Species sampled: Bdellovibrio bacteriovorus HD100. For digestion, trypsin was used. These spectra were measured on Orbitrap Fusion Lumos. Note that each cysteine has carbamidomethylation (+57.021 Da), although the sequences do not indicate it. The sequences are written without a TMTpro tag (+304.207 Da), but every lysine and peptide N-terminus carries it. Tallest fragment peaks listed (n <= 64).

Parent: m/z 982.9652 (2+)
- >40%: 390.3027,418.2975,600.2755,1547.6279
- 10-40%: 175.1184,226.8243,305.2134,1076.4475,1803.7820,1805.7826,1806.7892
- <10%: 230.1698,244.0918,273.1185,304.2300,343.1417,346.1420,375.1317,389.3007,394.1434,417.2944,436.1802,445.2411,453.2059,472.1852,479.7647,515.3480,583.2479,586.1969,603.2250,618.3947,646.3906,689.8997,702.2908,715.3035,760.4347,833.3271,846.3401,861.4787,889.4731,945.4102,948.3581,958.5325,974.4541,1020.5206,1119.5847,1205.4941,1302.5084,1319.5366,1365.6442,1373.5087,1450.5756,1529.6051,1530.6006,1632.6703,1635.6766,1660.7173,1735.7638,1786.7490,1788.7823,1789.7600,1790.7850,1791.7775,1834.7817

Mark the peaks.
y1	175.1184
NE internal	244.0918
y2-NH3	273.1185
tag ion	305.2134
PMN internal	343.1417
VMD internal	346.1420
MNE internal	375.1317
a1	390.3027
MDF internal	394.1434
b1	418.2975
y3-NH3	436.1802
y3	453.2059
PMNE internal	472.1852
b2	515.3480
y4-NH3	583.2479
y4	600.2755
PMNEM internal	603.2250
a3	618.3947
b3	646.3906
PMNEMV internal	702.2908
y5	715.3035
b4	760.4347
y6	846.3401
a5	861.4787
b5	889.4731
y7	945.4102
precursor-NH3(2+)	974.4541
b6	1020.5206
y8	1076.4475
b7	1119.5847
y9	1205.4941
y10-NH3	1302.5084
y10	1319.5366
b9	1365.6442
y11	1450.5756
y12-H2O	1529.6051
y12-NH3	1530.6006
y12	1547.6279

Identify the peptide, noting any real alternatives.
LPMNEMVMDFYDR
Confidence: high

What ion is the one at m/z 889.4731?
It is b5 at m/z 889.4731: the first 5 residues (LPMNE), charge 1+.

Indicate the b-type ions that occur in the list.
b1, b2, b3, b4, b5, b6, b7 and b9.